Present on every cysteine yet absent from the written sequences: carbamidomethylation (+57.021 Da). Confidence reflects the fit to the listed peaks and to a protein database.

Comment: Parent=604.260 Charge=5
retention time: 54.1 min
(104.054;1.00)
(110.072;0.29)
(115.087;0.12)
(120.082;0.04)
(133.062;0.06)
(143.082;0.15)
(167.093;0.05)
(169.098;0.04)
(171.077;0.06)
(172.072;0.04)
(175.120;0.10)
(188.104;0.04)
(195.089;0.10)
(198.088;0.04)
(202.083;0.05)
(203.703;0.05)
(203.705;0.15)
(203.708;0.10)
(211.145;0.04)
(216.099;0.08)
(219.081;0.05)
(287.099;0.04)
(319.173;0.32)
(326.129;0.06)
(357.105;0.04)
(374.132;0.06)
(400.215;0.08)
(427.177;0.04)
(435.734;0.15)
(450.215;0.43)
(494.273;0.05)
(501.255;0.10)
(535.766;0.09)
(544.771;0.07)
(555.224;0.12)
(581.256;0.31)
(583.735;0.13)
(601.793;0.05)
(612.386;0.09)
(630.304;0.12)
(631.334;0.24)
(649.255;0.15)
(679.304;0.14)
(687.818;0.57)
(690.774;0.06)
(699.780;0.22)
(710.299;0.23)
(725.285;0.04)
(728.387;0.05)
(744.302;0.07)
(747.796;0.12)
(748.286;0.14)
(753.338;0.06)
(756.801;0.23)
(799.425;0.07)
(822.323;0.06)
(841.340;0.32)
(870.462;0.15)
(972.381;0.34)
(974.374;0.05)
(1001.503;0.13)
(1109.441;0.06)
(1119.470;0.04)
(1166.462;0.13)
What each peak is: {"y(1) +R": 175.12, "y(3) +GS": 319.17, "y(4) +M": 450.22, "y(5) +M": 581.26, "y(6) +E": 710.30, "y(7) +M": 841.34, "y(8) +M": 972.38, "y(9) +H": 1109.44, "y(9)++": 555.22, "y(10) +G": 1166.46, "y(10)++": 583.74, "y(11)++ +M": 649.26, "y(12)++ +T": 699.78, "y(13)++ +N": 756.80, "y(14)++ +M": 822.32, "b(2) +AA": 143.08, "b(5) +LTH": 494.27, "b(6) +H": 631.33, "b(7) +P": 728.39, "b(8) +A": 799.43, "b(8)++": 400.22, "b(9) +A": 870.46, "b(9)++": 435.73, "b(10) +M": 1001.50, "b(10)++": 501.26, "b(11)++ +S": 544.77, "b(12)++ +N": 601.79, "b(13)++ +G": 630.30, "b(14)++ +N[Deamidated]": 687.82, "b(15)++ +M": 753.34, "y(12)-H2O++": 690.77, "y(13)-H2O++": 747.80, "y(13)-NH3++": 748.29, "b(11)-H2O++": 535.77, "b(14)-NH3++": 679.30, "a(2)": 115.09, "int GH-CO": 167.09, "int PA": 169.10, "int NG": 172.07, "int NT-CO": 188.10, "int GH": 195.09, "int NT-H2O": 198.09, "int SN": 202.08, "int NT": 216.10, "int MS": 219.08, "int NGN[Deamidated]": 287.10, "int MGH": 326.13, "int SNGN[Deamidated]": 374.13, "int TMGH": 427.18, "immonium M": 104.05, "immonium H": 110.07}
Rank 1: AALTHHPAAMSNGN[Deamidated]MNTMGHMMEMMGSR, highly likely, 90%; alternatively AALTHHPAAMSN[Deamidated]GNMNTMGHMMEMMGSR, less likely, 5%
Elemental formula: C119H193N39O39S7
Monoisotopic mass: 3016.2363 Da
Protein match: Cyclic AMP-responsive element-binding protein 5 (CREB5, Q02930)
Taxon: Homo sapiens
Neutral mass: 3016.264 Da

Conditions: The sample analysed here came from Homo sapiens. Experimental condition: strain: U2OS; material: cells; method: Q Exactive HF; fraction: F3. The protease used was trypsin. MS/MS fragmentation: HCD.